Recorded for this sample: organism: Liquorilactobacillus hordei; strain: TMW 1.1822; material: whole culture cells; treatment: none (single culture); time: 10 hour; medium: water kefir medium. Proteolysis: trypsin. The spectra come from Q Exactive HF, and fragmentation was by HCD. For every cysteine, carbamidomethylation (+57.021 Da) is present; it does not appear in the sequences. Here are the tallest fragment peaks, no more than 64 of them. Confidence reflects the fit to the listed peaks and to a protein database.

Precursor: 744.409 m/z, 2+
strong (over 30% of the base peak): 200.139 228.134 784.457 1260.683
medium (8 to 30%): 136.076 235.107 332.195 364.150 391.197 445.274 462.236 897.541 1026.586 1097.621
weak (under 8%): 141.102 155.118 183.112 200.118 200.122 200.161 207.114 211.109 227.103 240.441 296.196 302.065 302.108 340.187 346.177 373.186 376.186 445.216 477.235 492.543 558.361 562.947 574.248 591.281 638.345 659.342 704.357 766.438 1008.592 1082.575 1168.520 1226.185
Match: NIYAELPEIIGGAK
Confidence: 99%
Next best: nothing close
Modifications: none
Chemical formula: C68H110N16O21
Source protein: Ornithine cyclodeaminase (BSQ49_12325, A0A3Q8CF25)
Protein positions: 274-287
Protein's organism: Liquorilactobacillus hordei
Residues the ladder does not order: N1-I2, P7-E8, G11-K14
Annotated peaks: 136.076 = immonium Y, 200.139 = a2, 207.114 = int(YA-CO), 211.109 = b2-NH3, 227.103 = int(PE), 228.134 = b2, 235.107 = int(YA), 332.195 = y4, 340.187 = int(ELP), 364.150 = int(YAE), 373.186 = b3-H2O, 391.197 = b3, 445.274 = y5, 462.236 = b4, 477.235 = int(IYAE), 558.361 = y6, 574.248 = b5-NH3, 591.281 = b5, 704.357 = b6, 784.457 = y8, 897.541 = y9, 1026.586 = y10, 1097.621 = y11, 1260.683 = y12